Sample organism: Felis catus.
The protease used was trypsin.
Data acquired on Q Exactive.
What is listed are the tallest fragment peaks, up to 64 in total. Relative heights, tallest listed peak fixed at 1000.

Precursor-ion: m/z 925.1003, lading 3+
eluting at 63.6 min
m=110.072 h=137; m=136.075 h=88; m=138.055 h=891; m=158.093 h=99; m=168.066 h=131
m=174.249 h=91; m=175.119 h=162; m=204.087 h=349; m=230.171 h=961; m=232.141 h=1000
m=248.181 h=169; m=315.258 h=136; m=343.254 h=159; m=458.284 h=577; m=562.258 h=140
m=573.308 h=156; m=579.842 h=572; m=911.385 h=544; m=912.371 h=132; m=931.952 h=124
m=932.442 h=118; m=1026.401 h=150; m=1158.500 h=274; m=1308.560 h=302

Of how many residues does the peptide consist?
19 residues long.

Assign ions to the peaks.
y1 = 175.12 | y2 = 232.14 | y5 = 562.26 | y8 = 911.39 | y17++ = 1158.50 | b1 = 343.25 | b2 = 458.28 | b3 = 573.31 | b6++ = 579.84 | b11++ = 931.95 | y1-NH3 = 158.09 | a1 = 315.26 | H immonium = 110.07 | Y immonium = 136.08 | intact tag = 230.17

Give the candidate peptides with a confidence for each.
(tmt)-LN(deam)DK(tmt)LDYEC(cam)HDGYESQDGR (very strong)

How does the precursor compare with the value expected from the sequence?
The theoretical value, m/z 925.0974, yields a relative error of +3.2 ppm.

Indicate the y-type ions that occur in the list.
y1, y2, y5, y8 and y17.

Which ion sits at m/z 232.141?
The peak at m/z 232.141 is y2: the last 2 residues (GR), charge 1+.

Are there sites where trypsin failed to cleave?
n = 1; after K4.